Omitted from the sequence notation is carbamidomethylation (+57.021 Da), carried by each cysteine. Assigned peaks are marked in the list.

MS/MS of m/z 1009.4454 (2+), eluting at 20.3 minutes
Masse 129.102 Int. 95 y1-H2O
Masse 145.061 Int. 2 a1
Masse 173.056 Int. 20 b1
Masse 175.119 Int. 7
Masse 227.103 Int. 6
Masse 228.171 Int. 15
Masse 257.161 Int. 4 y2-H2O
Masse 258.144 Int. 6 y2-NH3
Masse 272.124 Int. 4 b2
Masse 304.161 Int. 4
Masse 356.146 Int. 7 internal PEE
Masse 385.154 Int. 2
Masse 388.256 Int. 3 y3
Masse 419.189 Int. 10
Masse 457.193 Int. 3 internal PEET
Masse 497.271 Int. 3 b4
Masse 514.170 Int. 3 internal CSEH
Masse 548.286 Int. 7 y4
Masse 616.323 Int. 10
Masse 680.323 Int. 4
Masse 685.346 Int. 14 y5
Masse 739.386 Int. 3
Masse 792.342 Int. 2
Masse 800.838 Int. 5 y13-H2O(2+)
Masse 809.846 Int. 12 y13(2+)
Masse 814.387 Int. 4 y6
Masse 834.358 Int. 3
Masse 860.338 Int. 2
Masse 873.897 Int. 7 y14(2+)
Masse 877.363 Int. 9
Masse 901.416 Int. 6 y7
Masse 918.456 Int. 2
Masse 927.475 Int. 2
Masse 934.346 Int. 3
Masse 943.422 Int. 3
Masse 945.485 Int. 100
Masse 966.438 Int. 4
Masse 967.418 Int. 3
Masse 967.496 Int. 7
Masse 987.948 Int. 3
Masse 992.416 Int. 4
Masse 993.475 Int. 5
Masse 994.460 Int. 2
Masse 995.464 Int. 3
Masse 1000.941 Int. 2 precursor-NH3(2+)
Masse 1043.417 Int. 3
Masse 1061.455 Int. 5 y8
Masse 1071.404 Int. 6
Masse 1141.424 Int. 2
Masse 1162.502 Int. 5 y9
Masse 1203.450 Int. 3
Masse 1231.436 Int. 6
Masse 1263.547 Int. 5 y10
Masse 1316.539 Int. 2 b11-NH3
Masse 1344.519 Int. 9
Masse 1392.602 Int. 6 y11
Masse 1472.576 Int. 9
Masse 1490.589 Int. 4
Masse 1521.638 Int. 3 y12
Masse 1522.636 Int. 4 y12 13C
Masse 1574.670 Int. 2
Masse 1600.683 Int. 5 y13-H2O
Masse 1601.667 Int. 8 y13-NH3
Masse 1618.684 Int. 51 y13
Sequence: (carb)-EVKPEETTCSEHCLQK
Confidence in the match: 90%
Mods: carbamylation on the N-terminus
Matched intensity: 53%
Backbone bonds with an ion: 13 of 15
Protein's organism: Homo sapiens
Observed mass: 2016.876 Da
Order taken from the database: L14-K16

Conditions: Sampled organism(s): Homo sapiens. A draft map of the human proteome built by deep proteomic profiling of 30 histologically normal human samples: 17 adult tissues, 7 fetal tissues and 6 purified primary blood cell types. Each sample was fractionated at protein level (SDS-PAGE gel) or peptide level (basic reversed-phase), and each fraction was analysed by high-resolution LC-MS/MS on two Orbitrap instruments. Sample details: clinical group: histologically normal; time: adult; material: CD4+ T cells; extract: basic reversed-phase peptide fractionation; method: basic reversed-phase fractionation, LTQ Orbitrap Elite; fraction: 05. The digestion used trypsin. Peptide fragmentation: HCD.